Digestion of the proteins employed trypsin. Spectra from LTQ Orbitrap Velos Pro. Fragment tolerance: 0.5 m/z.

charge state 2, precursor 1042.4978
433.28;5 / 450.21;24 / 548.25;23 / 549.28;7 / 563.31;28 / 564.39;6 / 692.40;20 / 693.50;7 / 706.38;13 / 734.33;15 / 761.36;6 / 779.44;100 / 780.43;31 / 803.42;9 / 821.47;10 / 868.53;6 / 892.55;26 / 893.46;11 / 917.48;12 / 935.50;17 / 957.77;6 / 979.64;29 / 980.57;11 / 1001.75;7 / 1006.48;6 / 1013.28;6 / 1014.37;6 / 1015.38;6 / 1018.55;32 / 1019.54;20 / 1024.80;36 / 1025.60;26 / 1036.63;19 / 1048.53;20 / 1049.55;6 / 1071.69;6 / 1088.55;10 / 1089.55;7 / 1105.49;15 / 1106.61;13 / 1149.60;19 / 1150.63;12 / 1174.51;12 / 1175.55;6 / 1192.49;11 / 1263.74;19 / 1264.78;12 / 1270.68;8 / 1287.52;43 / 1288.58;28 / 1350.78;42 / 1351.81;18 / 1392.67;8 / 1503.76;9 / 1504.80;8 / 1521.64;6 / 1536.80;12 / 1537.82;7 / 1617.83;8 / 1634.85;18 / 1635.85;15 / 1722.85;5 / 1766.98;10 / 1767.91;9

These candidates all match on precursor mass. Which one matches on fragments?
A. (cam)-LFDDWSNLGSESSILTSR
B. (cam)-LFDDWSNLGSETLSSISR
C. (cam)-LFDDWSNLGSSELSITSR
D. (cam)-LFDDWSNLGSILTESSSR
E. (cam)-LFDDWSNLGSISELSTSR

Answer: E

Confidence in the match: 0.90
Ions assigned:
| m/z | ion |
|---|---|
| 450.21 | y4 |
| 548.25 | b4 |
| 549.28 | b4 M+1 |
| 563.31 | y5 |
| 564.39 | y5 M+1 |
| 692.40 | y6 |
| 693.50 | y6 M+1 |
| 706.38 | a5 |
| 734.33 | b5 |
| 761.36 | y7-H2O |
| 779.44 | y7 |
| 780.43 | y7 M+1 |
| 803.42 | b6-H2O |
| 821.47 | b6 |
| 892.55 | y8 |
| 893.46 | y8 M+1 |
| 917.48 | b7-H2O |
| 935.50 | b7 |
| 957.77 | y17^2 |
| 979.64 | y9 |
| 980.57 | y9 M+1 |
| 1018.55 | y10-H2O |
| 1036.63 | y10 |
| 1048.53 | b8 |
| 1049.55 | b8 M+1 |
| 1088.55 | b9-NH3 |
| 1089.55 | b9-NH3 M+1 |
| 1105.49 | b9 |
| 1106.61 | b9 M+1 |
| 1149.60 | y11 |
| 1150.63 | y11 M+1 |
| 1174.51 | b10-H2O |
| 1192.49 | b10 |
| 1263.74 | y12 |
| 1264.78 | y12 M+1 |
| 1350.78 | y13 |
| 1351.81 | y13 M+1 |
| 1392.67 | b12 |
| 1503.76 | b13-H2O |
| 1504.80 | b13-H2O M+1 |
| 1521.64 | b13 |
| 1536.80 | y14 |
| 1537.82 | y14 M+1 |
| 1617.83 | b14-NH3 |
| 1634.85 | b14 |
| 1635.85 | b14 M+1 |
| 1766.98 | y16 |
| 1767.91 | y16 M+1 |